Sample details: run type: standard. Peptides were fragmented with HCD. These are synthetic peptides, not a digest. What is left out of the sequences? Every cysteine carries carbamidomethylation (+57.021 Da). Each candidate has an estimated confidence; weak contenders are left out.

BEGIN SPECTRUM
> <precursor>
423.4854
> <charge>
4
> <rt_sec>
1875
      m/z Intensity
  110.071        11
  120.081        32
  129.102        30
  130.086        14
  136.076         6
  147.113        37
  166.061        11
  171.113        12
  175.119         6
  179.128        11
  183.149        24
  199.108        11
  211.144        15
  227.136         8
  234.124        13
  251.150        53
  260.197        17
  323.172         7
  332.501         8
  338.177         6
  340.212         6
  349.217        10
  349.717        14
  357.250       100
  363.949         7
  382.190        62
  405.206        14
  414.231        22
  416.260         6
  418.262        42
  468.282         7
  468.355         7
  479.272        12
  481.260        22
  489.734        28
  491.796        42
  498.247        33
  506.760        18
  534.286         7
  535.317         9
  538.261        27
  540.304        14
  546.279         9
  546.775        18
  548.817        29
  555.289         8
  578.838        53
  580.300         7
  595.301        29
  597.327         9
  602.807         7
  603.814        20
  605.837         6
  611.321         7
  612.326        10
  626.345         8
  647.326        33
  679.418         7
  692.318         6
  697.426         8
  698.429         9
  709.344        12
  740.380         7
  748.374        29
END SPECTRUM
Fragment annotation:
- 110.071: immonium H
- 120.081: immonium F
- 129.102: y1-H2O+
- 130.086: y1-NH3+
- 147.113: y1+
- 179.128: y3++
- 183.149: PL-CO internal
- 211.144: PL internal
- 251.150: b2+
- 260.197: y2+
- 323.172: PPQ internal
- 338.177: b8+++
- 340.212: y6++
- 357.250: y3+
- 382.190: b3+
- 418.262: y7++
- 468.282: y4-NH3+
- 479.272: RPPQ internal
- 481.260: b4+
- 491.796: y8++
- 498.247: b8-NH3++
- 506.760: b8++
- 540.304: y9-NH3++
- 546.279: b9-H2O++
- 546.775: b9-NH3++
- 548.817: y9++
- 555.289: b9++
- 595.301: b5+
- 597.327: y10-NH3++
- 603.814: b10++
- 605.837: y10++
- 679.418: y6+
- 692.318: b6-NH3+
- 709.344: b6+
Top candidate: IHMVNNFRPPQPLK
Confidence: secure, 99%
Lower-ranked matches: none in contention
PTMs: none | Formula: C77H123N23O18S | Precursor mass error: -0.7 ppm | Intensity explained: 65% | Order not shown by the fragments: I1-H2